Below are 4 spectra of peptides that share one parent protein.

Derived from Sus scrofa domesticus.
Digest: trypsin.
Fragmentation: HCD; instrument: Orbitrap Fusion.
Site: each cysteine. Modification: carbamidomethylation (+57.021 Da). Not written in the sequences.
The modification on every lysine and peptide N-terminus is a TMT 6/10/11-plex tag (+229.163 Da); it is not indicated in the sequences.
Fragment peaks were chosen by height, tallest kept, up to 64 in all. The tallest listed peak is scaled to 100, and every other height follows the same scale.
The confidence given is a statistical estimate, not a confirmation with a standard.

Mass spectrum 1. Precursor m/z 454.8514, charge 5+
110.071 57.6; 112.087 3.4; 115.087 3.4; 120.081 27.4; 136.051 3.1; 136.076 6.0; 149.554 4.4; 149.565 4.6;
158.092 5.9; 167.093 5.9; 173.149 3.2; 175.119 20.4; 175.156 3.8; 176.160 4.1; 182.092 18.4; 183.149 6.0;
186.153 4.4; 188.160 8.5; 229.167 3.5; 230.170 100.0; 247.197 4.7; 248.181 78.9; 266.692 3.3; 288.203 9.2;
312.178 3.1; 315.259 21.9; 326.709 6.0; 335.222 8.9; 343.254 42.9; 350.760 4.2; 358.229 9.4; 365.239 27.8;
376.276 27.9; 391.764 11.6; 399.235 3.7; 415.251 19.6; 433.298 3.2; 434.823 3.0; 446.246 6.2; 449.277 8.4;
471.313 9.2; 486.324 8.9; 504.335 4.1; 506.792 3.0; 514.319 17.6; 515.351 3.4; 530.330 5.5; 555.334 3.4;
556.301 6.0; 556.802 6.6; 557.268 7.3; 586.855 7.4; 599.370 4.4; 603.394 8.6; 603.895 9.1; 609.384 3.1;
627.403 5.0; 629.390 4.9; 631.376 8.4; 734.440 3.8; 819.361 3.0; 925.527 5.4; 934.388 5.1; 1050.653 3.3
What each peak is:
imm H: 110.071
imm R-NH3: 112.087
imm F: 120.081
intact tag: 230.170
y2²⁺: 266.692
a1: 315.259
y3-NH3²⁺: 326.709
y3²⁺: 335.222
b1: 343.254
y1: 376.276
y4²⁺: 391.764
y5²⁺: 449.277
y6²⁺: 506.792
y2-NH3: 515.351
b3: 555.334
b8²⁺: 556.301
b8²⁺ M+1: 556.802
Peptide: IPDGERVDFDDIHRK
Match confidence: 99%

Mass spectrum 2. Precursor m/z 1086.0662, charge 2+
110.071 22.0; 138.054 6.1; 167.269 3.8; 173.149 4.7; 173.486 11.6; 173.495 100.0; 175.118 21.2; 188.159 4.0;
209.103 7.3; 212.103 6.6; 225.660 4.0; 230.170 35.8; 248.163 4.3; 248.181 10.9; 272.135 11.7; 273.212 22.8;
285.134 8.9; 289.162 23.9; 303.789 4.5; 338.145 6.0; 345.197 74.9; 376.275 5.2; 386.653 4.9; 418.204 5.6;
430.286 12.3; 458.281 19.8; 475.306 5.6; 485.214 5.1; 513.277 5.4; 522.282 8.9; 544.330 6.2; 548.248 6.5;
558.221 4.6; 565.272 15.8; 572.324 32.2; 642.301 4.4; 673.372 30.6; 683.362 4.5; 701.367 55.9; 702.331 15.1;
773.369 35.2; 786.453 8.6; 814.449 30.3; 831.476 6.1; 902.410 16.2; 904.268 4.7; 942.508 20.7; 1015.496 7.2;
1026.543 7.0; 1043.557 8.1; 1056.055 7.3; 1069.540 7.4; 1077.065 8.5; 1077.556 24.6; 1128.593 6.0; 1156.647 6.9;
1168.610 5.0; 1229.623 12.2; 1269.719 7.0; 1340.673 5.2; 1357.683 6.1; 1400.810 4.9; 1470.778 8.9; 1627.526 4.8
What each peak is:
imm H: 110.071
y1: 175.118
internal-AH: 209.103
intact tag: 230.170
y2-NH3: 272.135
internal-HF: 285.134
y2: 289.162
internal-EAH: 338.145
b1: 345.197
y3: 418.204
a2: 430.286
b2: 458.281
internal-EAHF: 485.214
a3: 544.330
y4-NH3: 548.248
y4: 565.272
b3: 572.324
a4: 673.372
b4-H2O: 683.362
b4: 701.367
y5: 702.331
y6: 773.369
a5: 786.453
b5: 814.449
y7: 902.410
b6: 942.508
y8: 1015.496
b7: 1043.557
precursor-H2O²⁺: 1077.065
precursor-NH3²⁺: 1077.556
b8: 1156.647
y10: 1229.623
b9: 1269.719
y11: 1357.683
y12: 1470.778
Peptide: DLNELQTLIEAHFENR
Match confidence: 99%

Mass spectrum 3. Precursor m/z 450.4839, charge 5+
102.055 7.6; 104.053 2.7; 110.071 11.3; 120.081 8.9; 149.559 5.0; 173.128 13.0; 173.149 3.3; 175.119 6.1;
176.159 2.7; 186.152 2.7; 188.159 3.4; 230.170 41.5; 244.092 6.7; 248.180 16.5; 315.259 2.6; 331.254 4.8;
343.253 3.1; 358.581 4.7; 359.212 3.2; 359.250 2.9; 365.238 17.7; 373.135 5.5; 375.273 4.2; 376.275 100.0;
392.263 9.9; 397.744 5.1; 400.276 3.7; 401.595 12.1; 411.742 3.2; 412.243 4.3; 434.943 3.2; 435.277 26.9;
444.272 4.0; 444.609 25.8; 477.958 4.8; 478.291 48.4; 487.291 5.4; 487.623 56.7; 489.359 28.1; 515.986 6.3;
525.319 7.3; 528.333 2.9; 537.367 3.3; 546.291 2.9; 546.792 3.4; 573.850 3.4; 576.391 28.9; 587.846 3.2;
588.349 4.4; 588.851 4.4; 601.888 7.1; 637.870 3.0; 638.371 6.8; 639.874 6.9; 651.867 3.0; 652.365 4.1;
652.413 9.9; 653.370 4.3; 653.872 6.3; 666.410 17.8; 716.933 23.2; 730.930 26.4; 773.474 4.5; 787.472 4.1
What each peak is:
imm E: 102.055
intact tag: 230.170
b3³⁺: 358.581
y1-NH3: 359.250
y1: 376.275
b4³⁺: 401.595
b5³⁺: 444.609
b6³⁺: 487.623
y2: 489.359
b7³⁺: 525.319
b3²⁺: 537.367
y3: 576.391
b4²⁺: 601.888
b5²⁺: 666.410
b6²⁺: 730.930
b7²⁺: 787.472
Peptide: KKEEEELVSLK
Match confidence: 99%

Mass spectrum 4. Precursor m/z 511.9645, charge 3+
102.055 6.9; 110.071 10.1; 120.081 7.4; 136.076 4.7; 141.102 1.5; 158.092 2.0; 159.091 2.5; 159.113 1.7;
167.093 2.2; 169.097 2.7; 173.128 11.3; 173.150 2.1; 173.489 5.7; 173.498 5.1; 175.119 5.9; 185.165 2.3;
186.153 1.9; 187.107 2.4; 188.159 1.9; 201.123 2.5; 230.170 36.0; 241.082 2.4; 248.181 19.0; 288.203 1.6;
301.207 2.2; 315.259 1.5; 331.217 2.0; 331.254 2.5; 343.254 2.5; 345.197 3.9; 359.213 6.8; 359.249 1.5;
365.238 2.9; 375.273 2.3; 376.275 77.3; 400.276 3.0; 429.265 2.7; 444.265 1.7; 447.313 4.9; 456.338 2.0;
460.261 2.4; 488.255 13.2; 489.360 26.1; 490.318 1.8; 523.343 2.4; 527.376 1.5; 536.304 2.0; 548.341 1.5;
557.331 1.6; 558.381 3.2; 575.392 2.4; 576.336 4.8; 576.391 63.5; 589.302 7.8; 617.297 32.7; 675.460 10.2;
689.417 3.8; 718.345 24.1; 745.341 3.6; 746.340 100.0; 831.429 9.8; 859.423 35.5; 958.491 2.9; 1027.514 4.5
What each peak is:
imm E: 102.055
internal-VS-CO: 159.113
internal-VS-H2O: 169.097
internal-SL-CO: 173.128
internal-VS: 187.107
internal-SL: 201.123
intact tag: 230.170
a1: 331.217
b1: 359.213
y1-NH3: 359.249
y1: 376.275
a2: 460.261
b2: 488.255
y2: 489.360
y3-H2O: 558.381
y3: 576.391
a3: 589.302
b3: 617.297
y4: 675.460
a4: 718.345
b4: 746.340
a5: 831.429
b5: 859.423
b6: 958.491
b7-H2O: 1027.514
Peptide: EEEELVSLK
Match confidence: 99%

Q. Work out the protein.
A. Troponin T, cardiac muscle (Tnnt2, H8WGD3).

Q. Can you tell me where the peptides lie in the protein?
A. IPDGERVDFDDIHRK (89-103), DLNELQTLIEAHFENR (108-123), KKEEEELVSLK (124-134), EEEELVSLK (126-134).

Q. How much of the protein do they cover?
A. Coverage by residue: 42 of 297 (14%).